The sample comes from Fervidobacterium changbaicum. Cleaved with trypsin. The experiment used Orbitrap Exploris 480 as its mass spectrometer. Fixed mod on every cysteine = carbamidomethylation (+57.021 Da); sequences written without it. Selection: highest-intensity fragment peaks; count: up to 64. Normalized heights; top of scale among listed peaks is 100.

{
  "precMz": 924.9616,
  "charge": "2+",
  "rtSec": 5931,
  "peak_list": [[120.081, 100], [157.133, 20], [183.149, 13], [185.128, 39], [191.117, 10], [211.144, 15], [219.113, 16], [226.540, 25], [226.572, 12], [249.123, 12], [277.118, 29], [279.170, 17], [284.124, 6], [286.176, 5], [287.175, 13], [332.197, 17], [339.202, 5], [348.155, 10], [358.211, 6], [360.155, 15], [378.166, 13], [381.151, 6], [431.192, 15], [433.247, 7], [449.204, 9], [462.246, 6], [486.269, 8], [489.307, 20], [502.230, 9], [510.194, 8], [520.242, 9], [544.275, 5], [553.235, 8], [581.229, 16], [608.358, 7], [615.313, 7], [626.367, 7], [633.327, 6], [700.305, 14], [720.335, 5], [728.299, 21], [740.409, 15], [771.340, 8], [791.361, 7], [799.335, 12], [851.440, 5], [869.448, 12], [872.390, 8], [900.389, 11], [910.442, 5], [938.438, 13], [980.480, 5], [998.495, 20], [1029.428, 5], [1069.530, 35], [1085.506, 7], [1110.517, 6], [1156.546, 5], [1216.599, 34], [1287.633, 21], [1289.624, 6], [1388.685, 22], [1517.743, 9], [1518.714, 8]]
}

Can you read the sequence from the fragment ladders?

Charge 2+ and m/z 924.9616 put the neutral mass of the precursor at 1847.909 Da.

Beginning at water plus a proton (19.018), read the y ions from the C-terminus:
y2 279.170: +260.152 = a gap that fits F + L/I (order open)
y4 489.307: +210.137 = a gap that fits L/I + P (order open)
y5 626.367: +137.060 = H
y? 740.409: +114.042 = a gap consistent with N, or G + G
y? 869.448: +129.039 = E
y? 998.495: +129.047 = E
y? 1069.530: +71.035 = A
y? 1216.599: +147.069 = F
y? 1287.633: +71.034 = A
y? 1388.685: +101.052 = T
What remains between the final y ion and the whole peptide (MH+)? 460.23 = an unresolved gap

b series (read from the N-terminus; start 1.007, a proton):
b2 185.128: +184.121 = a gap that fits A + L/I (order open)
b3 332.197: +147.069 = F
b? 633.327: +301.130 = an unresolved gap
b? 980.480: +347.153 = an unresolved gap

b 332.197 plus y 1388.685 differs from the neutral mass plus two protons by 129.04 = E

Putting the steps together: <gap 184.121>FETAFAEE<gap 114.042>H<gap 210.137><gap 260.152>. This is not a full sequence.

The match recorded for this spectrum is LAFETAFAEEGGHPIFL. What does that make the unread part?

LA accounts for the 184.121 gap (calc. 184.121).
GG accounts for the 114.042 gap (calc. 114.043).
PI accounts for the 210.137 gap (calc. 210.137).
FL accounts for the 260.152 gap (calc. 260.152).
Its calculated mass is 1847.909 Da, and the precursor gives 1847.909.

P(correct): 99%
Peak assignments: 120.08 = Imm-F; 157.13 = a2; 183.15 = int. PI-CO; 185.13 = b2; 191.12 = int. AF-CO; 211.14 = int. PI; 219.11 = int. AF; 249.12 = int. FE-CO; 277.12 = int. FE; 279.17 = y2; 332.20 = b3; 348.16 = int. AFE; 358.21 = int. PIF; 360.16 = int. FET-H2O; 378.17 = int. FET; 381.15 = int. EGGH; 449.20 = int. AFET; 489.31 = y4; 544.28 = b5-H2O; 615.31 = b6-H2O; 626.37 = y5; 633.33 = b6; 720.34 = b14-H2O^2; 740.41 = y7; 869.45 = y8; 980.48 = b9; 998.50 = y9; 1069.53 = y10; 1216.60 = y11; 1287.63 = y12; 1388.69 = y13